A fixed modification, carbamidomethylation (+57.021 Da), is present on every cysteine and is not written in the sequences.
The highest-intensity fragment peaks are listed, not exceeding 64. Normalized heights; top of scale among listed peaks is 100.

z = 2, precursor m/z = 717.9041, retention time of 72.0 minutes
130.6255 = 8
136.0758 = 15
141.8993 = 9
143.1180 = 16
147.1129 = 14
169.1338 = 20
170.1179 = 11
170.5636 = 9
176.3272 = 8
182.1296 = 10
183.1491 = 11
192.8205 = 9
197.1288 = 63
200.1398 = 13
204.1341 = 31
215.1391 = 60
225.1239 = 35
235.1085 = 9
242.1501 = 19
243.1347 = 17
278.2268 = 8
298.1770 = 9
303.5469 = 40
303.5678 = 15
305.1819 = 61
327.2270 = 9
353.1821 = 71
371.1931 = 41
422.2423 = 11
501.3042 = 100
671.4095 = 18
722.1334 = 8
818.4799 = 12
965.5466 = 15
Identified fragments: [(147.1129, "y1 +K"), (204.1341, "y2 +G"), (305.1819, "y3 +T"), (501.3042, "y5 +PV"), (671.4095, "y7 +GL"), (818.4799, "y8 +F"), (965.5466, "y9 +F"), (243.1347, "b2 +EL"), (371.1931, "b3 +Q"), (225.1239, "b2-H2O"), (353.1821, "b3-H2O"), (215.1391, "a2"), (169.1338, "int. PV-CO"), (197.1288, "int. PV"), (242.1501, "int. LQ"), (298.1770, "int. PVT")]
Possible peptides:
* ELQVFFGLPVTGK, probability 99%
Modified residues: none
Formula: C69H107N15O18
Monoisotopic mass: 1433.7919 Da
Bonds covered: 9 of 12
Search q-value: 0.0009
Neutral mass: 1433.794 Da
Residues the ladder does not order: E1-L2, G7-L8, P9-V10

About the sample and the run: The analysed material came from Equus caballus. Sample details: material: dentin. Cleavage enzyme: trypsin. Analysis was carried out on Q Exactive HF.